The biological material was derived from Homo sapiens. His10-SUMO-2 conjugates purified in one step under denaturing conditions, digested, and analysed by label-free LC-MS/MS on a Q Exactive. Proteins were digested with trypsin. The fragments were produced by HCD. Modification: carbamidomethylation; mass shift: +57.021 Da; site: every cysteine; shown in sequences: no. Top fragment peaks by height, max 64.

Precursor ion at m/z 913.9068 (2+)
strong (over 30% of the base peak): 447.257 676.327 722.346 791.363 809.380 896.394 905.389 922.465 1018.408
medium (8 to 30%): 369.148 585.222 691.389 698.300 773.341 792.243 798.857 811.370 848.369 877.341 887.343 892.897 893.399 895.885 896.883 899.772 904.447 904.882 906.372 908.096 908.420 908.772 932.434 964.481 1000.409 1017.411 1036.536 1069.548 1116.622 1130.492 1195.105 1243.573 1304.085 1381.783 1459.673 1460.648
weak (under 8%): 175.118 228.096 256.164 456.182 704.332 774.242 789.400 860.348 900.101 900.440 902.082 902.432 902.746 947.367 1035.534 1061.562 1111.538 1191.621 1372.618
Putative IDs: {"[Acetyl]-STHSELLEDYYQSGR": 0.90}
Modifications: acetylation on the N-terminus | Formula: C78H115N21O30 | Monoisotopic mass: 1825.8119 Da | Precursor error: -7.0 ppm | Bonds covered: 7 of 14 | Protein: ATP-binding cassette sub-family D member 3 (ABCD3, P28288) | Position in protein: 348-362 | Protein's organism: Homo sapiens | Neutral mass: 1825.799 Da
Marked peaks:
175.118	y1
773.341	y6
798.857	y13++
904.882	p-H2O++
905.389	p-NH3++
1017.411	y8
1130.492	y9
1243.573	y10
1372.618	y11